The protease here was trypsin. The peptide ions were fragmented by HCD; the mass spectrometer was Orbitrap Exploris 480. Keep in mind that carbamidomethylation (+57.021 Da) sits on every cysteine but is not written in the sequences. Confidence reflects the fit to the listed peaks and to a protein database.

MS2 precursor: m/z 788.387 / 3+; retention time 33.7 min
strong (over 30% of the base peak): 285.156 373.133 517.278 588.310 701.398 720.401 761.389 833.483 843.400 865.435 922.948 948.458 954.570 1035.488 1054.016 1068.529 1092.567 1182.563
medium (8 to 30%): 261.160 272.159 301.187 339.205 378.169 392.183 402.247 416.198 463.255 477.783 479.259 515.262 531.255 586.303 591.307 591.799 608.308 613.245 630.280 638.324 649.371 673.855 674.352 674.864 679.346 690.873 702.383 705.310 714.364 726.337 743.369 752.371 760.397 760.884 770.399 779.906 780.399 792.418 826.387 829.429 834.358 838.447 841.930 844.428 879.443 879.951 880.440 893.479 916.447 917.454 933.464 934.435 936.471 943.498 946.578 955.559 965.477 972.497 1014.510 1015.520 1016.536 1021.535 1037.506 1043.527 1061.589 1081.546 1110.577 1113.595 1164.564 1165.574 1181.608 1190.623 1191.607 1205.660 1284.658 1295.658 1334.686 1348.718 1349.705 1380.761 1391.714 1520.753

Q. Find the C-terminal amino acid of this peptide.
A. Residue: arginine (R).

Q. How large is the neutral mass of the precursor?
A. Multiplying (m/z − 1.00728) by 3 gives a neutral mass of 2362.139 Da.

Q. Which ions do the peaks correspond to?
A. y5 (588.310), y9 (1035.488), y10 (1182.563), y8 (948.458), b8 (843.400), y13++ isotope (761.389), b3 (285.156), y6 (701.398), b10 (1068.529), y4 (517.278), b11 (1181.608), y3 (402.247), y13++ (760.884), b4 (416.198), b8-NH3 (826.387), b5 (515.262), y11 (1295.658), y17-H2O++ (965.477), y13 (1520.753), y15-H2O++ (880.440), y13-NH3++ (752.371), b11-NH3 isotope (1165.574), b7 (714.364), internal SIA (272.159), b11-NH3 (1164.564), internal PQL (339.205), b6 (586.303), y16-NH3++ (916.447)

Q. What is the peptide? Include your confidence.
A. NIGMVAQEPQLFSCSIADNIR
Chance of being right: 99%

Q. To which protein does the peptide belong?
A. Efflux ABC transporter, permease/ATP-binding protein (MXAN_1097, Q1DDB6), residues 424 to 444.

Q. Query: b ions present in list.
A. b3, b4, b5, b6, b7, b8, b10 and b11.

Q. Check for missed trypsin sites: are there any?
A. Count: 0.

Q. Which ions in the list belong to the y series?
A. y3, y4, y5, y6, y8, y9, y10, y11 and y13.